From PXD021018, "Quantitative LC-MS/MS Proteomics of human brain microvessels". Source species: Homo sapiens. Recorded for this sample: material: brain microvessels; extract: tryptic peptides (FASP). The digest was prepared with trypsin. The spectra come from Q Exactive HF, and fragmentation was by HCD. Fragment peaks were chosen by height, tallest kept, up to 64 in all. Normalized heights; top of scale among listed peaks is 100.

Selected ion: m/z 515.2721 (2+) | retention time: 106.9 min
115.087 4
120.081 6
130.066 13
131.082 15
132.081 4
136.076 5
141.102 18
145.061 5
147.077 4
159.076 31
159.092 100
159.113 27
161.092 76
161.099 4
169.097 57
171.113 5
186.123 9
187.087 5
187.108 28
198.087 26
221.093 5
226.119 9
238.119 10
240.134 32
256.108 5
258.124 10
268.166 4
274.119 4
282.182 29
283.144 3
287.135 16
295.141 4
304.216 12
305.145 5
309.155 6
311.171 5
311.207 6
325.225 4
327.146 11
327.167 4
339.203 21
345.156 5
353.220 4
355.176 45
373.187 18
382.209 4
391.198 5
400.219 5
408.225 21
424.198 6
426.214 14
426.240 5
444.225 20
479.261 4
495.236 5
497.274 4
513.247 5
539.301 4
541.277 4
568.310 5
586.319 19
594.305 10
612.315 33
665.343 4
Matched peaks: int(SA-28) at 131.082 | int(GS) at 145.061 | int(SA) at 159.076 | immonium W at 159.092 | a2 at 159.113 | y2 at 161.092 | b2-18 at 169.097 | int(LG) at 171.113 | b2 at 187.108 | int(APA) at 240.134 | int(SW-18) at 256.108 | int(WA) at 258.124 | int(SW) at 274.119 | int(PAL) at 282.182 | y4-18 at 287.135 | y4 at 305.145 | int(SWA-18) at 327.146 | int(PALG) at 339.203 | int(SWA) at 345.156 | int(APAL) at 353.220 | b3-18 at 355.176 | b3 at 373.187 | y5-18 at 400.219 | b4-18 at 426.214 | b4 at 444.225 | int(PALGSA) at 497.274 | b5 at 541.277 | y7-18 at 568.310 | y7 at 586.319 | b6-18 at 594.305 | b6 at 612.315
Top candidate: VSWAPALGSAA (high)
PTMs: none
Formula: C47H72N12O14
Calculated mass: 1028.5291 Da
Matched intensity: 74%
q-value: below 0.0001
Source protein: von Willebrand factor A domain-containing protein 1 (VWA1, Q6PCB0)
Protein's organism: Homo sapiens
Peptide ends: one end was not made by the enzyme